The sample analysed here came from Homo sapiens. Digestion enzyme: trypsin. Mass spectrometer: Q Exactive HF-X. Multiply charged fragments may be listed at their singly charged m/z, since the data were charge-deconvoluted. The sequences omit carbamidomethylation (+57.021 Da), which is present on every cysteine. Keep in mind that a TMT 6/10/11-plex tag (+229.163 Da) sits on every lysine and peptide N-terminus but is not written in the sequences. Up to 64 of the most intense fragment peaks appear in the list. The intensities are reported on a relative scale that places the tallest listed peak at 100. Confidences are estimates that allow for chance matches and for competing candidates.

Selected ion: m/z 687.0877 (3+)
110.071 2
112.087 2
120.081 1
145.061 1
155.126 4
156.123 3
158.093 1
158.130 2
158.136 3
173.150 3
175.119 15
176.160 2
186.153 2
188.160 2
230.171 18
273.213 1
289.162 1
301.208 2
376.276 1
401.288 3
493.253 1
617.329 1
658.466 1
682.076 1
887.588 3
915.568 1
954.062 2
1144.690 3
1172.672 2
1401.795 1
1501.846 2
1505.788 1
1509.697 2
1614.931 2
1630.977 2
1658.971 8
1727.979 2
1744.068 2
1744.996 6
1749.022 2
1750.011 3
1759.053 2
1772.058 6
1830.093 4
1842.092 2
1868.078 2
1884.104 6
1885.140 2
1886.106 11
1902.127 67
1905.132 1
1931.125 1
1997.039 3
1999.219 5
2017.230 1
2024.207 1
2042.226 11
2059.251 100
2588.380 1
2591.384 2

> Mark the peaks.
175.119  y1
401.288  y3
887.588  y5
1144.690  y7
1401.795  y9
1759.053  y10
301.208  b1
658.466  b2
915.568  b4
1172.672  b6
1658.971  b8
1772.058  b9
1885.140  b10
158.093  y1-17
273.213  a1
1630.977  a8
1744.068  a9
2059.251  prec
112.087  immonium R-17
230.171  tag ion

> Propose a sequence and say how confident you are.
AKQEQEKELLR
How sure: 0.99

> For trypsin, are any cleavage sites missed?
2 missed, following K2 and K7.

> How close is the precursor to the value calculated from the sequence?
Theoretical m/z = 687.0875, thus error = +0.3 ppm.